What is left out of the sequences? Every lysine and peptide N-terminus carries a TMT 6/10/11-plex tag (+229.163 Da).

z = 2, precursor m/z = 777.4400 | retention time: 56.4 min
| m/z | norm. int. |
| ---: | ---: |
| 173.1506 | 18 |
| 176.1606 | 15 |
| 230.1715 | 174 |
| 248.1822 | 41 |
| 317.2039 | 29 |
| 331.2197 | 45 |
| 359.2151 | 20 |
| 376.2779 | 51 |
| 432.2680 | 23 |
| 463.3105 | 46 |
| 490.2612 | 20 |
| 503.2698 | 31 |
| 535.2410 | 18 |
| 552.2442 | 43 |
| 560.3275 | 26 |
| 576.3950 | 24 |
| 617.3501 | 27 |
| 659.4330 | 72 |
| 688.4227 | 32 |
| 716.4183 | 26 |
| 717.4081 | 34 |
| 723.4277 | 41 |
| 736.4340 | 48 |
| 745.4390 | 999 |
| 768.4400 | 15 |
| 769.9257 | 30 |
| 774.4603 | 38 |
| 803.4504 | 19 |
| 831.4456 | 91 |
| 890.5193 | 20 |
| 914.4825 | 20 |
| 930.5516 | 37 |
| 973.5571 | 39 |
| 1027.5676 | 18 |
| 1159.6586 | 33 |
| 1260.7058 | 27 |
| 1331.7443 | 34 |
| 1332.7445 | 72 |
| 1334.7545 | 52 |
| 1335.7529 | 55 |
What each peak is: 745.4390: precursor-CH4SO(2+); 230.1715: whole tag; 831.4456: b6; 659.4330: y4-CH4SO; 376.2779: y1; 463.3105: y2; 331.2197: b1; 723.4277: y4; 774.4603: y5-CH4SO; 930.5516: y7-CH4SO; 1159.6586: y9-CH4SO; 688.4227: a5; 617.3501: b4; 560.3275: b3; 716.4183: b5; 576.3950: y3; 432.2680: b2; 914.4825: b7-CH4SO; 803.4504: a6; 1027.5676: b8-CH4SO; 768.4400: precursor-H2O(2+)
Possible identities:
  TTQGVDM[Oxidation]ISK (99%)
PTMs: oxidation on M7
Formula: C60[13C]8H118N14[15N]2O22S
Monoisotopic mass: 1552.8536 Da
Error: +7.6 ppm
Cleavages seen: 9 of 9
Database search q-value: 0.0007
From protein: Cytoplasmic dynein 1 heavy chain 1 (DYNC1H1, Q14204)
Residues: 4333-4342
Taxon: Homo sapiens
Stretches of unproven order: none

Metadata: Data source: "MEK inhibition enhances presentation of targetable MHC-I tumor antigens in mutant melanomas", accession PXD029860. This sample is of Homo sapiens origin. The study asks how MEK inhibition changes the repertoire of MHC-I-presented peptides in NRAS or BRAF mutant melanoma cell lines. Quantitative immunopeptidomics, with ubiquitination and protein expression profiling, compared MEK inhibitor-treated cells with controls to find upregulated tumor antigens that can then be targeted with pMHC-specific T cell engagers and antibody drug conjugates. The sample: strain: SK-MEL-28; material: melanoma cells. Enzymatic digestion was performed using trypsin. Instrument: Orbitrap Exploris 480 (fragmentation by HCD).